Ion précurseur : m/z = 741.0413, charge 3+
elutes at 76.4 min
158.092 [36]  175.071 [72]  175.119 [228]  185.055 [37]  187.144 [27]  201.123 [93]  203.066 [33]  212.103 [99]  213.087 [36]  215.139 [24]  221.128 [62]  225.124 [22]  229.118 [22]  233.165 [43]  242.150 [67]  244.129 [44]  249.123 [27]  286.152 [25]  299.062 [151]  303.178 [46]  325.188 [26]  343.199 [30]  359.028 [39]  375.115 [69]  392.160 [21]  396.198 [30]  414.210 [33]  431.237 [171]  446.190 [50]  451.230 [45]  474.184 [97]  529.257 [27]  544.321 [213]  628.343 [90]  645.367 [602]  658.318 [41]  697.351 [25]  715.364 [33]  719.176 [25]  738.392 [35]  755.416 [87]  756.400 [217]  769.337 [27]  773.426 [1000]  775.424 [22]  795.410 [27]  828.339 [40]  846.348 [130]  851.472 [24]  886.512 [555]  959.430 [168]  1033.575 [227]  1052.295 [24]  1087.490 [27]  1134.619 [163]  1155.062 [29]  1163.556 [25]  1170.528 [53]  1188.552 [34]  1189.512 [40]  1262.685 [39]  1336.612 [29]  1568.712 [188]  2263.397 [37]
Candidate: DSDGVDKELQTFIQTIQQR
Assignment confidence: 0.99
Bond coverage: 14 of 18 | Residues whose order the peaks leave open: D1-S2, D3-G4, D6-E8
Peak assignments:
y1	175.12
y2	303.18
y3	431.24
y4	544.32
y5	645.37
y6	773.43
y7	886.51
y8	1033.58
y9	1134.62
y10	1262.69
b2	203.07
b4	375.12
b5	474.18
b8	846.35
b9	959.43
b10	1087.49
y1-NH3	158.09
y2-NH3	286.15
y3-NH3	414.21
y5-NH3	628.34
y6-H2O	755.42
y6-NH3	756.40
b2-H2O	185.06
b8-H2O	828.34
b11-H2O	1170.53
a2	175.07
a5	446.19
internal TI-CO	187.14
internal TI	215.14
internal TF-CO	221.13
internal LQ	242.15
internal DK	244.13
internal TF	249.12
internal VDK	343.20

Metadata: Taxon: Schistosoma mansoni. Recorded for this sample: material: esophageal fragment; time: adult, 45 days after mouse infection. Cleaved with trypsin.